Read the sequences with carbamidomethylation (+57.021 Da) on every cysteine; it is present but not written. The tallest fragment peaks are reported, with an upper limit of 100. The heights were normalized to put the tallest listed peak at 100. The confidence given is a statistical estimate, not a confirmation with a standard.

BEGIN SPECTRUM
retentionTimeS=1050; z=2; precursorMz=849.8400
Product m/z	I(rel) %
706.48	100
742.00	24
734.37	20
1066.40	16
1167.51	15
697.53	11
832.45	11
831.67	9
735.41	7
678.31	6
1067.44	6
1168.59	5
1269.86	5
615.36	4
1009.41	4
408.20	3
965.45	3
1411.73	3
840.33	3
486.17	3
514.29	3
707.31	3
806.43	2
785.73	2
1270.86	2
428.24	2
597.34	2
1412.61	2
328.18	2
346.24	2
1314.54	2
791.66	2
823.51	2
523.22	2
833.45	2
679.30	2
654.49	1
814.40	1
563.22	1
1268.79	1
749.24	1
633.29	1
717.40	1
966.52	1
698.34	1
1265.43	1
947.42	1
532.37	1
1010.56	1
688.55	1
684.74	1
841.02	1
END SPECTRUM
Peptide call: ESAPFTGCDPNDCTK (high)
Mods: only the fixed ones
Formula: C68H103N19O28S2
Precursor error: -0.4 ppm
Share of listed intensity explained: 78%
Bonds covered: 8 of 14
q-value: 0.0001
Taxon: Trypanosoma brucei
Residues whose order the peaks leave open: E1-S2, P4-F5, C8-D9, P10-N11, C13-K15
Peak annotations: 408.20 y3 | 514.29 b5-H2O | 523.22 y4 | 615.36 b6-H2O | 697.53 y12-H2O++ | 706.48 y12++ | 734.37 y6 | 735.41 y6 M+1 | 742.00 y13++ | 832.45 b8-H2O or y7-NH3 | 965.45 b9 | 966.52 b9 M+1 | 1009.41 y8 | 1010.56 y8 M+1 | 1066.40 y9 | 1067.44 y9 M+1 | 1167.51 y10 | 1168.59 y10 M+1 | 1411.73 y12 | 1412.61 y12 M+1

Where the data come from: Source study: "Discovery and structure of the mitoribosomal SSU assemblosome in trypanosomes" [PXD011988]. Sample from Trypanosoma brucei brucei TREU927. Recorded for this sample: strain: TREU927; material: affinity-purified mitoribosomal small subunit assembly intermediate. Peptides were generated by digestion with trypsin. What were the spectra measured on? LTQ Orbitrap Elite. MS2 resolution: low (0.5 m/z tolerance).